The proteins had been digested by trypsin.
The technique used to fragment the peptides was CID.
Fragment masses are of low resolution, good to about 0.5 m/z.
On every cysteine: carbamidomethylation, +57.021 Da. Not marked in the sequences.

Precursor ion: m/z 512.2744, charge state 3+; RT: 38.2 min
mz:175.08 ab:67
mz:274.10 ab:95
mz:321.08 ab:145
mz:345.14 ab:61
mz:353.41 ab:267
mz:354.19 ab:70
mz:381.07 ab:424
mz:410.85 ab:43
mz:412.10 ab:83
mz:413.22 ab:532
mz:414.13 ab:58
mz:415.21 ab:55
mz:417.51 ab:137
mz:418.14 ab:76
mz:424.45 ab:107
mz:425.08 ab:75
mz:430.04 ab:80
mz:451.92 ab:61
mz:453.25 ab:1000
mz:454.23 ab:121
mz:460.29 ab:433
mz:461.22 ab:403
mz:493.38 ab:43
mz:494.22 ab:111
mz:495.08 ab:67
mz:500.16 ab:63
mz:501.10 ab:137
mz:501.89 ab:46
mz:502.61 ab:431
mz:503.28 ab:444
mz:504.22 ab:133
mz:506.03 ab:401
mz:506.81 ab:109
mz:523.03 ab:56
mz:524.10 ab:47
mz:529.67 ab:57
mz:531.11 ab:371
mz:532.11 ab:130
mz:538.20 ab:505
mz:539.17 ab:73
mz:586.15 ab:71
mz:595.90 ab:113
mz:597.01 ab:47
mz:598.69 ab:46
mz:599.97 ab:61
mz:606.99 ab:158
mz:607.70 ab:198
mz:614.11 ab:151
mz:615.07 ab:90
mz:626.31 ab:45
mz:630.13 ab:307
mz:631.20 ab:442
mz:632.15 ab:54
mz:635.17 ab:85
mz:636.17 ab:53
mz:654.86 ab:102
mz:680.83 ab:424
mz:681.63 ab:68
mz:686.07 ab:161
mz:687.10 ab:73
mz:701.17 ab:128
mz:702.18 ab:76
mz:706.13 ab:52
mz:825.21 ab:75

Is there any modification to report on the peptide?
No, nothing to report.

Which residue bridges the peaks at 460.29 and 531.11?
The two peaks differ by 70.82; this matches alanine (A), residue mass 71.04.

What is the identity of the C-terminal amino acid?
R, arginine.

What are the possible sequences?
HQNIAAAQAVADAVR
Estimated confidence: 99%

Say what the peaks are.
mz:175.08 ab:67 [y(1)]
mz:274.10 ab:95 [y(2)]
mz:321.08 ab:145 [none]
mz:345.14 ab:61 [y(3)]
mz:353.41 ab:267 [b(7)++]
mz:354.19 ab:70 [none]
mz:381.07 ab:424 [none]
mz:410.85 ab:43 [none]
mz:412.10 ab:83 [none]
mz:413.22 ab:532 [none]
mz:414.13 ab:58 [none]
mz:415.21 ab:55 [none]
mz:417.51 ab:137 [b(8)++]
mz:418.14 ab:76 [none]
mz:424.45 ab:107 [none]
mz:425.08 ab:75 [none]
mz:430.04 ab:80 [none]
mz:451.92 ab:61 [none]
mz:453.25 ab:1000 [b(9)++]
mz:454.23 ab:121 [none]
mz:460.29 ab:433 [y(4)]
mz:461.22 ab:403 [none]
mz:493.38 ab:43 [none]
mz:494.22 ab:111 [none]
mz:495.08 ab:67 [none]
mz:500.16 ab:63 [none]
mz:501.10 ab:137 [none]
mz:501.89 ab:46 [none]
mz:502.61 ab:431 [b(10)++]
mz:503.28 ab:444 [none]
mz:504.22 ab:133 [none]
mz:506.03 ab:401 [parent-H2O+++]
mz:506.81 ab:109 [none]
mz:523.03 ab:56 [none]
mz:524.10 ab:47 [none]
mz:529.67 ab:57 [none]
mz:531.11 ab:371 [y(5)]
mz:532.11 ab:130 [y(5) M+1]
mz:538.20 ab:505 [b(11)++]
mz:539.17 ab:73 [none]
mz:586.15 ab:71 [none]
mz:595.90 ab:113 [b(12)++]
mz:597.01 ab:47 [none]
mz:598.69 ab:46 [none]
mz:599.97 ab:61 [none]
mz:606.99 ab:158 [none]
mz:607.70 ab:198 [none]
mz:614.11 ab:151 [none]
mz:615.07 ab:90 [none]
mz:626.31 ab:45 [none]
mz:630.13 ab:307 [y(6)]
mz:631.20 ab:442 [b(13)++]
mz:632.15 ab:54 [none]
mz:635.17 ab:85 [b(6) or y(13)++]
mz:636.17 ab:53 [none]
mz:654.86 ab:102 [none]
mz:680.83 ab:424 [b(14)++]
mz:681.63 ab:68 [none]
mz:686.07 ab:161 [none]
mz:687.10 ab:73 [none]
mz:701.17 ab:128 [y(7)]
mz:702.18 ab:76 [y(7) M+1]
mz:706.13 ab:52 [b(7)]
mz:825.21 ab:75 [none]

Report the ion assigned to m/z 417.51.
At m/z 417.51: b(8)++, corresponding to the first 8 residues (HQNIAAAQ), charge 2+.

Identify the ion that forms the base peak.
At m/z 453.25 the ion is b(9)++, which denotes the first 9 residues (HQNIAAAQA), charge 2+.

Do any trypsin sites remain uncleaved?
No, none.

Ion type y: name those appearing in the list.
y1, y2, y3, y4, y5, y6 and y7.